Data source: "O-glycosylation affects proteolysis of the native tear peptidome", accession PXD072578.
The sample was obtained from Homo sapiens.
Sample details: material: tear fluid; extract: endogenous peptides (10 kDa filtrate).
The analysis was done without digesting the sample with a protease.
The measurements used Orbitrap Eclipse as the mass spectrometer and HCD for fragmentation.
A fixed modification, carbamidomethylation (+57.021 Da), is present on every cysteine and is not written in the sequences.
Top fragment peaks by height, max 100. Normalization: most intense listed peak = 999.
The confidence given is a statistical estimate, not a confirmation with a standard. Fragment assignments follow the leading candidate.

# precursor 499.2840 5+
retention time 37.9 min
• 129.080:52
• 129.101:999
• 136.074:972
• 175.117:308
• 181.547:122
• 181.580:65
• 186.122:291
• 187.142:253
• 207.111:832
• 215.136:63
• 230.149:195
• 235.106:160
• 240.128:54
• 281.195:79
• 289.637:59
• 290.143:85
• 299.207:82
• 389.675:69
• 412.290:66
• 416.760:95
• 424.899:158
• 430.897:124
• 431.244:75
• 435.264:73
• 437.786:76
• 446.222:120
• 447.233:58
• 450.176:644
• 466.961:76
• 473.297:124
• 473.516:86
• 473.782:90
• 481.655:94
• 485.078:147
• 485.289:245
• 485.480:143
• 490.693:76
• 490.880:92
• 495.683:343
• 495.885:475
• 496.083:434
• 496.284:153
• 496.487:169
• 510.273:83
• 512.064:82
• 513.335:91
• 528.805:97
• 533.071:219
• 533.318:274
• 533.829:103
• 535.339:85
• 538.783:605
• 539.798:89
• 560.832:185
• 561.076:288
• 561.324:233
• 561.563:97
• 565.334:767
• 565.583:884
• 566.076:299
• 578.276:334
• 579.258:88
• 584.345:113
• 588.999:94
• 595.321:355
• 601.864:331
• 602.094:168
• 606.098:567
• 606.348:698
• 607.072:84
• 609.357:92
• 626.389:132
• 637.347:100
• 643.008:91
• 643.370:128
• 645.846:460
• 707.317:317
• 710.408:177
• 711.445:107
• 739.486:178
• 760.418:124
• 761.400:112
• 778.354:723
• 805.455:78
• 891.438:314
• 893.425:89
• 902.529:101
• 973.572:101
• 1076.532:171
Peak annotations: 175.117 = y1 +R, 290.143 = y2 +D, 450.176 = y3 +C, 578.276 = y4 +K, 289.637 = y4^2, 707.317 = y5 +E, 778.354 = y6 +A, 389.675 = y6^2, 891.438 = y7 +I, 446.222 = y7^2, 510.273 = y8^2 +K, 1076.532 = y9 +G, 538.783 = y9^2, 595.321 = y10^2 +L, 645.846 = y11^2 +T, 430.897 = y11^3, 760.418 = y13^2 +TK, 485.078 = y20^5, 235.106 = b2 +AY, 973.572 = b8, 601.864 = b10^2 +TK, 435.264 = b11^3 +T, 528.805 = b9-H2O^2, 207.111 = a2, 495.683 = precursor-H2O^5, 495.885 = precursor-NH3^5, 186.122 = internal GK, 230.149 = internal TK, 299.207 = internal LGK, 412.290 = internal LGKI, 136.074 = imm(Y), 496.083 = precursor-NH3^5 isotope, 496.284 = precursor-NH3^5 2nd isotope, 496.487 = precursor-NH3^5 3rd isotope
Candidate: AYEKRVLITKTLGKIAEKCDR
Posterior probability: 99%
Modified residues: only the fixed ones | Formula: C109H190N32O32S | Calculated mass: 2491.3945 Da | Error: -4.3 ppm | Share of listed intensity explained: 49% | Bond coverage: 14 of 20 | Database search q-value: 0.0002 | Species: Homo sapiens | Observed mass: 2491.384 Da | Residues the ladder does not order: E3-I8, T9-K10